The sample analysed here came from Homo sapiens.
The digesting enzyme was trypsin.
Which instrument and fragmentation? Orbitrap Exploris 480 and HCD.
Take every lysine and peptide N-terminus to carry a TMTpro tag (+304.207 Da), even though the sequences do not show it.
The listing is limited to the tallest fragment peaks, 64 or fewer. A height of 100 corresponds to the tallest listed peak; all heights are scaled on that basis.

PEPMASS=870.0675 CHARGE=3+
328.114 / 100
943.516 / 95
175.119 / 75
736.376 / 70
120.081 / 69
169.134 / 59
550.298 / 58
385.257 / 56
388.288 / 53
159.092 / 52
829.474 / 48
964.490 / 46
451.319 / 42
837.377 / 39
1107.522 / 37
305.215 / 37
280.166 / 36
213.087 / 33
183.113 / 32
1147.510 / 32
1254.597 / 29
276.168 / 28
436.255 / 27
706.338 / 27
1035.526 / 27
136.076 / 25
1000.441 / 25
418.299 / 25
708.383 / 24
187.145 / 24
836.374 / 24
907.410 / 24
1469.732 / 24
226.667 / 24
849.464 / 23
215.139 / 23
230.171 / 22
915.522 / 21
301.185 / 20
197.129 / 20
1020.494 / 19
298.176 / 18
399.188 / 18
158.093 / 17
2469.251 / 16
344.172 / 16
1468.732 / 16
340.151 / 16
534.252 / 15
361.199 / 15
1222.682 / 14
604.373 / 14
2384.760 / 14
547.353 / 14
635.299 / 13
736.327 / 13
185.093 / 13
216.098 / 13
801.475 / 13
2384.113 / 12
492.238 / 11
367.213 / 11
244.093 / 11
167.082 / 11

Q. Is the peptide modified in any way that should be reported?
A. No, there is none to report.

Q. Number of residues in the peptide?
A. Residue count: 19.

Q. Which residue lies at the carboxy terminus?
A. That is arginine (R).

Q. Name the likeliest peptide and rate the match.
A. MNWIDAPDDVFYMATEETR (confident)

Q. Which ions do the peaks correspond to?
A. immonium F = 120.081 | immonium Y = 136.076 | y_1-17 = 158.093 | immonium W = 159.092 | y_1 = 175.119 | y_2 = 276.168 | whole tag = 305.215 | int. PDD = 328.114 | b_1 = 436.255 | y_4 = 534.252 | b_2 = 550.298 | y_5 = 635.299 | y_6 = 706.338 | a_3 = 708.383 | b_3 = 736.376 | y_7 = 837.377 | b_4 = 849.464 | b_5 = 964.490 | y_8 = 1000.441 | b_6 = 1035.526 | y_9 = 1147.510

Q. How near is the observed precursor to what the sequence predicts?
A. Calculated m/z: 870.0721; error: -5.3 ppm.

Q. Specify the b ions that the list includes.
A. b1, b2, b3, b4, b5 and b6.

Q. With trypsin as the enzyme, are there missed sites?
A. Zero missed sites.